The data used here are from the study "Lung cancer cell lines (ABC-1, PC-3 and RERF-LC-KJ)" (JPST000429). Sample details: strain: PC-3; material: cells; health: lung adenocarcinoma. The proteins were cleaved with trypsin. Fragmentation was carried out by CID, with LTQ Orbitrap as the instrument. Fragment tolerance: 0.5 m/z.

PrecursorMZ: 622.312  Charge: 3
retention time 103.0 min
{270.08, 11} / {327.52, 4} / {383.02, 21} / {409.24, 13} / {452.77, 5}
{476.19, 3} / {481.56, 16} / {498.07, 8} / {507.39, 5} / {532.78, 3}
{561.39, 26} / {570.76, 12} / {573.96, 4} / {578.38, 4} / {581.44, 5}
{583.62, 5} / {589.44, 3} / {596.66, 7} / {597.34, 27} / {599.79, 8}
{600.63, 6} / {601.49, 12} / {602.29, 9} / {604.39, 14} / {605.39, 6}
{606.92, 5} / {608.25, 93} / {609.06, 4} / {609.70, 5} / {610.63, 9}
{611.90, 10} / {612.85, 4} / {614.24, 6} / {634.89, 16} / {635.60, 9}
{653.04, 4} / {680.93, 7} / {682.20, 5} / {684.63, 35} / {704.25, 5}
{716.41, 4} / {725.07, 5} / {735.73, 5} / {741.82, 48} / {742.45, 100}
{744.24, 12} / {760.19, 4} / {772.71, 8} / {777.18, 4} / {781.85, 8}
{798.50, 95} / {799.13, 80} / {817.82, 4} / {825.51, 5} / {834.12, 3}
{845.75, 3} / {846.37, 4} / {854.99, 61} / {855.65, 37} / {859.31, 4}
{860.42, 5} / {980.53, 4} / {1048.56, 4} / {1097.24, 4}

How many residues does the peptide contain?
The peptide is 15 residues long.

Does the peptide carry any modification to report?
Yes, list carbamylation on the N-terminus and carbamidomethylation on C7.

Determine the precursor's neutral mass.
Subtract 1.00728 from the m/z and multiply the result by 3: 1863.914 Da.

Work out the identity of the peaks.
270.08 is b2, 383.02 is b3, 409.24 is y6^2, 481.56 is y8^2 or b8^2, 498.07 is b4, 561.39 is y9^2, 597.34 is b5, 634.89 is y10^2, 684.63 is y11^2, 741.82 is y12^2, 744.24 is b6, 798.50 is y13^2, 799.13 is y6-H2O, 854.99 is y14^2

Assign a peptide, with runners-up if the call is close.
(+43.01)-LILDVFC(+57.02)GSQMHFVR [very likely]

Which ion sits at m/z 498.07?
The annotation at m/z 498.07 is b4, which stands for the first 4 residues (LILD), charge 1+.

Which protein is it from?
Glucose-6-phosphate 1-dehydrogenase (G6PD, P11413), residues 440 to 454.

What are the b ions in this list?
b2, b3, b4, b5 and b6.

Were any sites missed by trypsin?
It has none.